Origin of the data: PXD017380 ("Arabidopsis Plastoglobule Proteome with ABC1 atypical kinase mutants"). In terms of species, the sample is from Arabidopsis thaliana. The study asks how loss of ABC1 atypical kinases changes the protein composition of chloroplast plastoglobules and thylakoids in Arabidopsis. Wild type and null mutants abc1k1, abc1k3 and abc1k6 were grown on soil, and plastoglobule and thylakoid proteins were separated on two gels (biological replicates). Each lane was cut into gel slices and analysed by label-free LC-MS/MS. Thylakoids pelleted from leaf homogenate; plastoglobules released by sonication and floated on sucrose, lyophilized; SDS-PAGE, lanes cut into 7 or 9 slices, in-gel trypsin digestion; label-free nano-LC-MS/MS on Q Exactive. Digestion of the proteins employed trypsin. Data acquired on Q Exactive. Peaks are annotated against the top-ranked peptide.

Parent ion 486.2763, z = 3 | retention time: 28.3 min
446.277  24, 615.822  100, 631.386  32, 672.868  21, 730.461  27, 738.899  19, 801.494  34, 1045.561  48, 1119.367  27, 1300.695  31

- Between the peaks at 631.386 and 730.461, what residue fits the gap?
  The interval measures 99.075 and matches valine (V), residue mass 99.068.

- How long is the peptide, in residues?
  Number of residues: 13.

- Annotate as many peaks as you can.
  y11++ (615.822), y9+ (1045.561), y7+ (801.494), y5+ (631.386), y6+ (730.461), y4+ (446.277)

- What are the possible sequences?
  IIGQDEAVK[Carbamidomethyl]AISR - 90%

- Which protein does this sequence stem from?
  Chaperone protein ClpC1, chloroplastic (CLPC1, Q9FI56), residues 610 to 622.

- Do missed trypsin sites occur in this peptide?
  No, none.

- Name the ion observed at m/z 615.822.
  m/z 615.822, ion y11++, the last 11 residues (GQDEAVKAISR), charge 2+.

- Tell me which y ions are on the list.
  y4, y5, y6, y7, y9 and y11.